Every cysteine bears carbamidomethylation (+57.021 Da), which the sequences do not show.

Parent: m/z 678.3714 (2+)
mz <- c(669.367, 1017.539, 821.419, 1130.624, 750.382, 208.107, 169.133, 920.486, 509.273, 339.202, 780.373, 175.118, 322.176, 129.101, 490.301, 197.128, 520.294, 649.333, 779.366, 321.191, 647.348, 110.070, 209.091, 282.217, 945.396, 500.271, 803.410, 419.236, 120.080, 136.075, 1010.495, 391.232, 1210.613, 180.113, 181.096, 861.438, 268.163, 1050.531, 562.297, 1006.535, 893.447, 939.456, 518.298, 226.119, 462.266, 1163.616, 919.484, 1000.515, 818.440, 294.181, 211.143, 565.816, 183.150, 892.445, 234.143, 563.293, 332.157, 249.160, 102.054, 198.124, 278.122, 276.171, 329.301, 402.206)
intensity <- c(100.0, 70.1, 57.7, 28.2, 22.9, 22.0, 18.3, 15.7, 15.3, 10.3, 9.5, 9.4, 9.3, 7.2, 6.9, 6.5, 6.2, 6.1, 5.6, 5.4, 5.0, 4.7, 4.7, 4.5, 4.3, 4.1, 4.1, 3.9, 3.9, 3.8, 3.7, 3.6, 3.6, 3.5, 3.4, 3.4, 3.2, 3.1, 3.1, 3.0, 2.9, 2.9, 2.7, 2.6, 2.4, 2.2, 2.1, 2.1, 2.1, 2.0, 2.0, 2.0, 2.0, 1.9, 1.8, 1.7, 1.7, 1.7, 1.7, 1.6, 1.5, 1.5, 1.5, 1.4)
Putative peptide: QPLPVATETMLR (99%)
Modified residues: none
Chemical formula: C59H102N16O18S
Precursor error: +0.3 ppm
Share of listed intensity explained: 80%
Source protein: Alpha-carbonic anhydrase domain-containing protein (TGME49_297070, S8FBC4)
Protein positions: 406-417
Measured neutral mass: 1354.728 Da
Residues whose order the peaks leave open: Q1-P2, T9-L11
Marked peaks:
| m/z | ion |
|---|---|
| 102.054 | imm E |
| 169.133 | int. PV-28 |
| 175.118 | y1 |
| 183.150 | int. PL-28 |
| 197.128 | int. PV |
| 198.124 | a2 |
| 208.107 | b2-18 |
| 209.091 | b2-17 |
| 211.143 | int. PL |
| 226.119 | b2 |
| 268.163 | int. PVA |
| 321.191 | b3-18 |
| 322.176 | b3-17 |
| 339.202 | b3 |
| 402.206 | y7-18^2 |
| 500.271 | y9-18^2 |
| 509.273 | y9^2 |
| 518.298 | b5-17 |
| 520.294 | y4 |
| 565.816 | y10^2 |
| 649.333 | y5 |
| 669.367 | precursor-18^2 |
| 750.382 | y6 |
| 803.410 | y7-18 |
| 818.440 | b8-18 |
| 821.419 | y7 |
| 919.484 | b9-18 |
| 920.486 | y8 |
| 1000.515 | y9-17 |
| 1017.539 | y9 |
| 1050.531 | b10-18 |
| 1130.624 | y10 |
| 1163.616 | b11-18 |

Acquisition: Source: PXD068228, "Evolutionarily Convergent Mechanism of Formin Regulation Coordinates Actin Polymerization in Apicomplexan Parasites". Sample: Toxoplasma gondii ME49. Sample conditions: strain: ME49; extract: in-gel tryptic digest. The digest was prepared with trypsin. Measured on Orbitrap Eclipse.